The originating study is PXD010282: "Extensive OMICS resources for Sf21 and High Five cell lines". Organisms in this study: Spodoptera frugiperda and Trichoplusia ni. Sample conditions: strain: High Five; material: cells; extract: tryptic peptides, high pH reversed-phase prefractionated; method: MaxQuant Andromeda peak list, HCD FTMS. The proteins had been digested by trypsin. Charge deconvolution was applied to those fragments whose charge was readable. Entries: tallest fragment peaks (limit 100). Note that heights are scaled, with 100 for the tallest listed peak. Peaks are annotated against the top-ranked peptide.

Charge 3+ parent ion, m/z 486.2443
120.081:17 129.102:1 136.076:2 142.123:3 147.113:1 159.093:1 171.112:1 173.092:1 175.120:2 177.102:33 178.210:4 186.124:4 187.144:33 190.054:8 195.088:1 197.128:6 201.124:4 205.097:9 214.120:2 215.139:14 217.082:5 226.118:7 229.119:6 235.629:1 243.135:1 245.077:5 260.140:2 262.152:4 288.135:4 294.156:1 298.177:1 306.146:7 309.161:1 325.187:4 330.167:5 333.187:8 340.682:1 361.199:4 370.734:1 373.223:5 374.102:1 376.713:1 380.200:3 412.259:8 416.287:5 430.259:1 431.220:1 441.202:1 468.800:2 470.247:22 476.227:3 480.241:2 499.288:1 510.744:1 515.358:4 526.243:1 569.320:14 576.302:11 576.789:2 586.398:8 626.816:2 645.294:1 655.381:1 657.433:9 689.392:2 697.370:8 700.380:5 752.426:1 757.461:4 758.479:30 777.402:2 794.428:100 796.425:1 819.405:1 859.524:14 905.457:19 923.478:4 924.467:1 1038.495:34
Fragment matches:
175.120  y1+ +R
262.152  y2+ +S
333.187  y3+ +A
470.247  y4+ +H
235.629  y4++
569.320  y5+ +V
697.370  y6+ +Q
794.428  y7+ +P
923.478  y8+ +E
1038.495  y9+ +D
576.302  y10++ +L
626.816  y11++ +T
205.097  b2+ +GF
306.146  b3+ +T
340.682  y6-NH3++
777.402  y7-NH3+
905.457  y8-H2O+
510.744  y9-H2O++
288.135  b3-H2O+
645.294  b6-H2O+
177.102  a2+
480.241  p-H2O+++
187.144  int TL-CO
197.128  int TL-H2O
201.124  int LD-CO
215.139  int TL
217.082  int DE-CO
226.118  int PQ
229.119  int LD
245.077  int DE
325.187  int PQV
330.167  int TLD
120.081  Imm-F
Sequence: GFTLDEPQVHASR
Match probability: 99%
PTMs: none
Elemental formula: C63H97N19O21
Theoretical neutral mass: 1455.7106 Da
Share of listed intensity explained: 71%
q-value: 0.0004
Observed mass: 1455.711 Da
Order not shown by the fragments: G1-F2